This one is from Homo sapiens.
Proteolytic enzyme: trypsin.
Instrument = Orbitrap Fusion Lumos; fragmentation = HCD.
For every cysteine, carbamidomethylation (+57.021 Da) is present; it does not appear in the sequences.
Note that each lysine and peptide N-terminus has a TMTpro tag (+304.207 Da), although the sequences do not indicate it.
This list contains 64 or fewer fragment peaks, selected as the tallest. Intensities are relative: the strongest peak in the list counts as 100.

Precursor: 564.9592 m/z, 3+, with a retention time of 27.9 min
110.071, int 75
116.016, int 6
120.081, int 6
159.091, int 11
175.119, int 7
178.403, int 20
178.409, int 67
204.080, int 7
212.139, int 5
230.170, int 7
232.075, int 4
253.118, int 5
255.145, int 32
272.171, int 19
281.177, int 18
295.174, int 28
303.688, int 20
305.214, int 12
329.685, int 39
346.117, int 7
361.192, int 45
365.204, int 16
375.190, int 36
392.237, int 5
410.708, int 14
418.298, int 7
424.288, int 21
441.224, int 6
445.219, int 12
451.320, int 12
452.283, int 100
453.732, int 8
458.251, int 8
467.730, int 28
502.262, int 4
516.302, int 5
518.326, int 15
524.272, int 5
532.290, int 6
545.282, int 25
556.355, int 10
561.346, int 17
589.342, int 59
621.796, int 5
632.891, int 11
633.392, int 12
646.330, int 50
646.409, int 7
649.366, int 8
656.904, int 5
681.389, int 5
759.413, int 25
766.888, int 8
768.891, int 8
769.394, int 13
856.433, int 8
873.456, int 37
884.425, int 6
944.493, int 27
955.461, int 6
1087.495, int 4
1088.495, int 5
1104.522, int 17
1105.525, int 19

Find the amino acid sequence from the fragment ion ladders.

The precursor, m/z 564.9592 with charge state 3+, has neutral mass 1691.856 Da.

From a start of water plus a proton (19.018), the y ions read from the C-terminal end:
y1 175.119: +156.101 = R
y2 272.171: +97.052 = P
y3 458.251: +186.080 = W
y4 545.282: +87.031 = S
y5 646.330: +101.048 = T
y6 759.413: +113.083 = L/I
y7 873.456: +114.043 = N
y8 944.493: +71.037 = A
y9 1104.522: +160.029 = C(+57.02)
How far from the last y ion to MH+? 588.34 = maybe F + H, after taking off the terminal +304.21; order not shown

b series, N-terminal end first, starting from the mass of a proton (1.007):
b1 452.283: +451.276 = F with the terminal +304.21
b2 589.342: +137.059 = H

The peptide comes out as FHCANLTSWPR, calculated mass 1691.853 Da. The ladders do not distinguish L from I.

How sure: confident
Fragment ions: 175.119 y1 | 272.171 y2 | 458.251 y3 | 545.282 y4 | 646.330 y5 | 759.413 y6 | 873.456 y7 | 944.493 y8 | 1104.522 y9 | 452.283 b1 | 589.342 b2 | 295.174 b2^2 | 375.190 b3^2 | 410.708 b4^2 | 467.730 b5^2 | 524.272 b6^2 | 255.145 y2-NH3 | 441.224 y3-NH3 | 856.433 y7-NH3 | 1087.495 y9-NH3 | 424.288 a1 | 561.346 a2 | 204.080 internal-CA-CO | 232.075 internal-CA | 346.117 internal-CAN | 110.071 immonium H | 120.081 immonium F | 159.091 immonium W | 305.214 cleaved tag | 1088.495 y9-NH3 iso1 | 1105.525 y9 iso1